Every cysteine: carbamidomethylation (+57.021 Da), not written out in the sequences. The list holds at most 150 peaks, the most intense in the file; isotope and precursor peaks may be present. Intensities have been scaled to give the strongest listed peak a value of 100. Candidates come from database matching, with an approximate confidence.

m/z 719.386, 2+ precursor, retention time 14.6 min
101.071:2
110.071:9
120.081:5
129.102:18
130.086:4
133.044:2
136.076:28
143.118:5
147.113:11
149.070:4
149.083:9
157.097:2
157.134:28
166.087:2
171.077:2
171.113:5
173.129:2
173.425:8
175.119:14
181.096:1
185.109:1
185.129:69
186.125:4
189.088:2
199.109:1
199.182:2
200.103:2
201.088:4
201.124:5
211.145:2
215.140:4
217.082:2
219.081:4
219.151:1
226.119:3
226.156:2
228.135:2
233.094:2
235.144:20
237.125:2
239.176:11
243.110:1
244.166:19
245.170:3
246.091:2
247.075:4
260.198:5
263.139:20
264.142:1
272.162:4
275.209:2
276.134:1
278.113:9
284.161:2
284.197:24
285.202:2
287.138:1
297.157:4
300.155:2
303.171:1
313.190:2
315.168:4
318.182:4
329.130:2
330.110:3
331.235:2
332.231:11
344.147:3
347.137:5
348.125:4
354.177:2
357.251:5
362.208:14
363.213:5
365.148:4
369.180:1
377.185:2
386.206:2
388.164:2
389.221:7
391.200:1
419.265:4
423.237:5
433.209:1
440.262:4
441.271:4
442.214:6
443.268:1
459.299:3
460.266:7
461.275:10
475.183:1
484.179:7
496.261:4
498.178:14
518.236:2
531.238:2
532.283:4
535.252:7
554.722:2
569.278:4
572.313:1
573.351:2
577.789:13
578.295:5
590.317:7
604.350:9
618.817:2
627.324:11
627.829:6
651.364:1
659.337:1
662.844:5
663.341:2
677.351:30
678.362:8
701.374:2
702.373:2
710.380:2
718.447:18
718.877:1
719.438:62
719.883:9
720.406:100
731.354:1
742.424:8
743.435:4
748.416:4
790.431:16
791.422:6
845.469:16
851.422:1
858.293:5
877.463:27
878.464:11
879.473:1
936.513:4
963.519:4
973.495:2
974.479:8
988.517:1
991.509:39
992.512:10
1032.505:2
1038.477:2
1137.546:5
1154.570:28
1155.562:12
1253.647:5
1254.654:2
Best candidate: LAVYNSLSEEGKK (0.99)
Modified residues: none
Chemical formula: C63H104N16O22
Share of listed intensity explained: 49%
Backbone bonds with an ion: 12 of 12
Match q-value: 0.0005
Measured neutral mass: 1436.757 Da
Order taken from the database: none
Matched peaks:
b2	185.129
y9	991.509
y6	677.351
imm. Y	136.076
y10	1154.570
a2	157.134
y8	877.463
b3	284.197
int. VY	263.139
int. VY-CO	235.144
y1-H2O	129.102
y7	790.431
y10++	577.789
y11++	627.324
y1	147.113
y8 isotope	878.464
y3	332.231
y9 isotope	992.512
y4	461.275
int. YN	278.113
y9-NH3	974.479
y5	590.317
y11++ isotope	627.829
y10-NH3	1137.546
int. AV-CO	143.118
int. YNS-H2O	347.137
y10++ isotope	578.295
y12++	662.844
int. AV	171.113
y11	1253.647
int. SL	201.124
int. GK	186.125
y1-NH3	130.086
y10-NH3++	569.278
y9++	496.261
int. YNS	365.148
int. NSL	315.168
int. NSL-H2O	297.157
b3 isotope	285.202
int. SL-CO	173.129
y2	275.209
y11-NH3++	618.817
y9-H2O	973.495
y11 isotope	1254.654
int. VYN	377.185
int. SE-CO	189.088
prec-H2O++	710.380
int. SE	217.082
y12++ isotope	663.341
y5-H2O	572.313
y8 2nd isotope	879.473
y4-H2O	443.268
y6-H2O	659.337
int. VY isotope	264.142

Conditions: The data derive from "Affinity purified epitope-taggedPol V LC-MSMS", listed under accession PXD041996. Sample species: Arabidopsis thaliana. Anti-FLAG affinity purification of Pol V from T87 cells, anion exchange, filter-aided urea/IAA processing, trypsin digestion; C18 nanoLC 60 min gradient, Q Exactive data-dependent top 10 HCD. Experimental condition: strain: T87 cell line; material: cultured cells; genotype: stably expressing 3xFLAG-10xHis-NRPE1 and GFP; extract: anti-FLAG affinity purified Pol V complex; medium: JPL3 medium. The enzyme used for digestion was trypsin. MS/MS on Q Exactive, fragmentation by HCD.